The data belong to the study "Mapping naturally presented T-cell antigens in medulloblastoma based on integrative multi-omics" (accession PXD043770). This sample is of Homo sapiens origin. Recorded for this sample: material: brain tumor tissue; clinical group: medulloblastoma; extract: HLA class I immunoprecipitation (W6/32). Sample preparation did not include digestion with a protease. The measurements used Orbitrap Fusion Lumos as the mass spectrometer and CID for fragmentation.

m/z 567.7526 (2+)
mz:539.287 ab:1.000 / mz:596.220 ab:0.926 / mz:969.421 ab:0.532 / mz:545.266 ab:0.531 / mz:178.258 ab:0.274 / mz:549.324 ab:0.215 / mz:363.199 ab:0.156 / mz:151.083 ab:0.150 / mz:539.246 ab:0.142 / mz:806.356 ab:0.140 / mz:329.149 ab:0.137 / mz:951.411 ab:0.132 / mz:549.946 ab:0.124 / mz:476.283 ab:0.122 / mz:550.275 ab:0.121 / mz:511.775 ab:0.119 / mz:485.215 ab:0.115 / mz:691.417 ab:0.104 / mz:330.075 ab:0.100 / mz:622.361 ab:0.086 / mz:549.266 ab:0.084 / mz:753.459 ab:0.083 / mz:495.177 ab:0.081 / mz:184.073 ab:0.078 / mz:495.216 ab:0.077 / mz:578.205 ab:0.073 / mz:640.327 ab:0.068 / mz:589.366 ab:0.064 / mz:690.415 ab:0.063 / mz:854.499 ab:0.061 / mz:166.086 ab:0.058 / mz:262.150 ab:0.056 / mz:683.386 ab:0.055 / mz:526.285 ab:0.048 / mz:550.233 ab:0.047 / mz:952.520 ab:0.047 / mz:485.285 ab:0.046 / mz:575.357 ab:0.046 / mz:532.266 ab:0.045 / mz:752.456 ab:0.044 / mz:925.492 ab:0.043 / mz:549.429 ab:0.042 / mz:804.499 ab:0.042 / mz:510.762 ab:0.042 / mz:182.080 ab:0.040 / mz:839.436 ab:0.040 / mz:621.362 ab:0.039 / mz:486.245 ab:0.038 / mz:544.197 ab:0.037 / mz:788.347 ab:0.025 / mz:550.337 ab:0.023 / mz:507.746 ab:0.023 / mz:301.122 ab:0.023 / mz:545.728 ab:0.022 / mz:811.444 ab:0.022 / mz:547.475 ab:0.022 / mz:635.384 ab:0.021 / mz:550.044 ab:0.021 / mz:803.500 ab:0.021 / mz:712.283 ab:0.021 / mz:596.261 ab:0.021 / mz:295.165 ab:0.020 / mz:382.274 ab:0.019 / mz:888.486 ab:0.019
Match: SEYDTPLYF 99%
Modified residues: none; Calculated mass: 1133.4917 Da; Share of listed intensity explained: 44%; Bond coverage: 4 of 8; Protein match: Actin-histidine N-methyltransferase (SETD3, Q86TU7); Location: 181-189; Protein's organism: Homo sapiens; Residues the ladder does not order: S1-D4, P6-L7
Peak identities:
mz:539.287 ab:1.000 <y4> / mz:596.220 ab:0.926 <b5> / mz:969.421 ab:0.532 <b8> / mz:545.266 ab:0.531 <none> / mz:178.258 ab:0.274 <none> / mz:549.324 ab:0.215 <none> / mz:363.199 ab:0.156 <none> / mz:151.083 ab:0.150 <none> / mz:539.246 ab:0.142 <none> / mz:806.356 ab:0.140 <b7> / mz:329.149 ab:0.137 <y2> / mz:951.411 ab:0.132 <b8-H2O> / mz:549.946 ab:0.124 <none> / mz:476.283 ab:0.122 <none> / mz:550.275 ab:0.121 <none> / mz:511.775 ab:0.119 <none> / mz:485.215 ab:0.115 <none> / mz:691.417 ab:0.104 <none> / mz:330.075 ab:0.100 <none> / mz:622.361 ab:0.086 <none> / mz:549.266 ab:0.084 <none> / mz:753.459 ab:0.083 <none> / mz:495.177 ab:0.081 <b4> / mz:184.073 ab:0.078 <none> / mz:495.216 ab:0.077 <none> / mz:578.205 ab:0.073 <b5-H2O> / mz:640.327 ab:0.068 <y5> / mz:589.366 ab:0.064 <none> / mz:690.415 ab:0.063 <none> / mz:854.499 ab:0.061 <none> / mz:166.086 ab:0.058 <y1> / mz:262.150 ab:0.056 <none> / mz:683.386 ab:0.055 <none> / mz:526.285 ab:0.048 <none> / mz:550.233 ab:0.047 <none> / mz:952.520 ab:0.047 <none> / mz:485.285 ab:0.046 <none> / mz:575.357 ab:0.046 <none> / mz:532.266 ab:0.045 <none> / mz:752.456 ab:0.044 <none> / mz:925.492 ab:0.043 <none> / mz:549.429 ab:0.042 <none> / mz:804.499 ab:0.042 <none> / mz:510.762 ab:0.042 <none> / mz:182.080 ab:0.040 <none> / mz:839.436 ab:0.040 <none> / mz:621.362 ab:0.039 <none> / mz:486.245 ab:0.038 <none> / mz:544.197 ab:0.037 <none> / mz:788.347 ab:0.025 <b7-H2O> / mz:550.337 ab:0.023 <none> / mz:507.746 ab:0.023 <none> / mz:301.122 ab:0.023 <none> / mz:545.728 ab:0.022 <none> / mz:811.444 ab:0.022 <none> / mz:547.475 ab:0.022 <none> / mz:635.384 ab:0.021 <none> / mz:550.044 ab:0.021 <none> / mz:803.500 ab:0.021 <none> / mz:712.283 ab:0.021 <none> / mz:596.261 ab:0.021 <none> / mz:295.165 ab:0.020 <none> / mz:382.274 ab:0.019 <none> / mz:888.486 ab:0.019 <none>